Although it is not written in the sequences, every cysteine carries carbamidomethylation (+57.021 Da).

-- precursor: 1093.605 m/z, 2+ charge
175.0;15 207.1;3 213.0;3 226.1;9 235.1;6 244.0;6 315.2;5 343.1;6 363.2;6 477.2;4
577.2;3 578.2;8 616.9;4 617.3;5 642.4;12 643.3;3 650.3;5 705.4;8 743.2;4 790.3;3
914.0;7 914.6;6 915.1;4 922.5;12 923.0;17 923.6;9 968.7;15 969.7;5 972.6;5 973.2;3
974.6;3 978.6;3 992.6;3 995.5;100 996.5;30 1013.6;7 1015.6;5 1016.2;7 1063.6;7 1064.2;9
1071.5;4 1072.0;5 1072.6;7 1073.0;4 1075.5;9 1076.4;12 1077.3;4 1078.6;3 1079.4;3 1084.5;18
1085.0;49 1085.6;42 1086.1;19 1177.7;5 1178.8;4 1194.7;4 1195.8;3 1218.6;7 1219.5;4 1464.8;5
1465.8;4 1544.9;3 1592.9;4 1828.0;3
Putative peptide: [Acetyl]-SNVPHKSSLPEGIRPGTVLR (good)
Formula: C95H160N30O29
Share of listed intensity explained: 43%
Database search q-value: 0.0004
Source protein: Galectin-7 (LGALS7, P47929)
Taxon: Homo sapiens
Residues the ladder does not order: S1-N2, P4-H5, S7-L9, P10-E11, G12-R14, P15-L19
Fragment assignments: 1085.0 (precursor-H2O 2+) | 1085.6 (precursor-NH3 2+) | 923.0 (y17 2+) | 968.7 (y9) | 175.0 (y1) | 642.4 (y6) | 226.1 (b2-H2O) | 705.4 (b6) | 1072.6 (b10-NH3) | 1218.6 (b11) | 343.1 (b3) | 244.0 (b2) | 969.7 (y9 iso1) | 315.2 (a3) | 1177.7 (y11-NH3) | 1464.8 (y14-NH3) | 1194.7 (y11) | 1071.5 (b10-H2O) | 1465.8 (y14-NH3 iso1) | 1178.8 (y11-NH3 iso1) | 1219.5 (b11 iso1) | 1592.9 (y15-NH3) | 974.6 (b9-H2O) | 992.6 (b9) | 577.2 (b5) | 643.3 (y6 iso1) | 1544.9 (b14) | 1195.8 (y11 iso1)

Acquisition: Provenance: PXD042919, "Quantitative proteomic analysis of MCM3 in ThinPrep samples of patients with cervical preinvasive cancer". Species: Homo sapiens. Sample details: material: cervical cytology cells (ThinPrep liquid-based sample); method: Orbitrap Fusion Lumos, DDA. Peptides were produced with trypsin as the protease. The fragment scans are low resolution (about ±0.5 m/z).